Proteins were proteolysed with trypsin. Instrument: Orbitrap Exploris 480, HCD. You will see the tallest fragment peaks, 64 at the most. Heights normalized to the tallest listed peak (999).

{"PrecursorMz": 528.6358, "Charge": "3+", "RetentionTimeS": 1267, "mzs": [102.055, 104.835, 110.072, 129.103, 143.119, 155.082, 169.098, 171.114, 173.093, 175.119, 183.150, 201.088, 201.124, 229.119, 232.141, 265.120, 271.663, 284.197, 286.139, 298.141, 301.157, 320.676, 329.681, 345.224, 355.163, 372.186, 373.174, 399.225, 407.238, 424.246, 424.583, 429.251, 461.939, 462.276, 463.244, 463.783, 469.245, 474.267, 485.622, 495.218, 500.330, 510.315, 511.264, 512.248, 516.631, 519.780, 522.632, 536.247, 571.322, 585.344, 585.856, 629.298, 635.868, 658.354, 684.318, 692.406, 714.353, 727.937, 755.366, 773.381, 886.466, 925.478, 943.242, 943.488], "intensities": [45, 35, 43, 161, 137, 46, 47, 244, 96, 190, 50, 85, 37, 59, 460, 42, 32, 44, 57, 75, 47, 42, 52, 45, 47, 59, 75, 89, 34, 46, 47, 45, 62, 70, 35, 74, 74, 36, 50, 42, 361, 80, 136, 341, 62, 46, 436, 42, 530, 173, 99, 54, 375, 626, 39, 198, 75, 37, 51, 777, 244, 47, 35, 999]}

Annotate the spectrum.
175.119 -> y1 +R | 271.663 -> y4 2+ +PNR | 407.238 -> y7 2+ +TGL | 463.783 -> y8 2+ +L | 585.344 -> y10 2+ +DK | 635.868 -> y11 2+ +T | 424.246 -> y11 3+ | 692.406 -> y12 2+ +L | 461.939 -> y12 3+ | 727.937 -> y13 2+ +A | 485.622 -> y13 3+ | 201.088 -> b2 +EA | 658.354 -> b6 | 329.681 -> b6 2+ | 102.055 -> a1 | 173.093 -> a2 | 522.632 -> prec-H2O 3+ | 424.583 -> y11 3+ isotope | 462.276 -> y12 3+ isotope

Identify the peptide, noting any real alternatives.
EALTDKLTGLPNRR
Match probability: 0.99